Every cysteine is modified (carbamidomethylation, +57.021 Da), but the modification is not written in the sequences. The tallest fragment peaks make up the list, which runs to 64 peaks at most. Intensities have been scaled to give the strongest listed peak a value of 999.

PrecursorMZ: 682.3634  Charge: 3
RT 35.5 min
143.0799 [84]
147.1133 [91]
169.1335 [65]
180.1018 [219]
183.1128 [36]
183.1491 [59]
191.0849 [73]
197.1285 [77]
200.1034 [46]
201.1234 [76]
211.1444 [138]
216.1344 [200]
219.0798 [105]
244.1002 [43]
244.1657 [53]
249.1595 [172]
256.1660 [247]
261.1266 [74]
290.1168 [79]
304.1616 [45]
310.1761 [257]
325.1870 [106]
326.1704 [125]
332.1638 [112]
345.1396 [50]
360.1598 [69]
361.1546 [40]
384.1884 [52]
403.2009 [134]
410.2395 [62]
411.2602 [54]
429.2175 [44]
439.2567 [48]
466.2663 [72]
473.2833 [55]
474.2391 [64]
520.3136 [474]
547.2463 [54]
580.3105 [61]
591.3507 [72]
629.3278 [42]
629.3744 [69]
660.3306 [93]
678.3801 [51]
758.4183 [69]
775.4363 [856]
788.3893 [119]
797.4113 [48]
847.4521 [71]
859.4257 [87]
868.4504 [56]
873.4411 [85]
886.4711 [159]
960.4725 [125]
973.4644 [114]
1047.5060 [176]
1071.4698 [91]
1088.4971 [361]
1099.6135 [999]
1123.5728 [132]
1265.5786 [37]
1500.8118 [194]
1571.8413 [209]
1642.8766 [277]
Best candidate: AALM[Oxidation]AAGESKPVQPSAPIYK
Match confidence: 0.99
Competing matches: none
Theoretical neutral mass: 2044.0663 Da | Bond coverage: 12 of 19 | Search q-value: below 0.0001 | Observed mass: 2044.068 Da | Residues whose order the peaks leave open: G7-K10, P11-Q13, P17-I18
Fragment ions:
b2+: 143.0799
y1+: 147.1133
internal PV-CO: 169.1335
internal PI-CO: 183.1491
internal M[Oxidation]A-CO: 191.0849
internal PV: 197.1285
internal AAG: 200.1034
internal PI: 211.1444
internal SK: 216.1344
internal M[Oxidation]A: 219.0798
b3+: 256.1660
internal LM[Oxidation]: 261.1266
internal M[Oxidation]AA: 290.1168
y2+: 310.1761
internal PVQ: 325.1870
internal ALM[Oxidation]: 332.1638
internal AGES: 345.1396
internal QPSA: 384.1884
b4+: 403.2009
b5-CH4SO+: 410.2395
internal PSAPI: 466.2663
b5+: 474.2391
y4+: 520.3136
internal PVQPSA: 580.3105
y5+: 591.3507
internal PSAPIY: 629.3278
y6+: 678.3801
y7+: 775.4363
b18++: 868.4504
y8-NH3+: 886.4711
y10+: 1099.6135
y14+: 1500.8118
y15+: 1571.8413
y16+: 1642.8766
Looks chimeric with: YLDNAQLNEER/2 at m/z 682.83, with y2+ 304.1616, y4+ 547.2463, y5+ 660.3306, y6+ 788.3893, y7+ 859.4257, y8+ 973.4644, y9+ 1088.4971

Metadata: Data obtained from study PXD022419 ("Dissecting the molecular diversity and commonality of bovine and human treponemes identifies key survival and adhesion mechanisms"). The digest was prepared with trypsin. Acquisition was done on Q Exactive.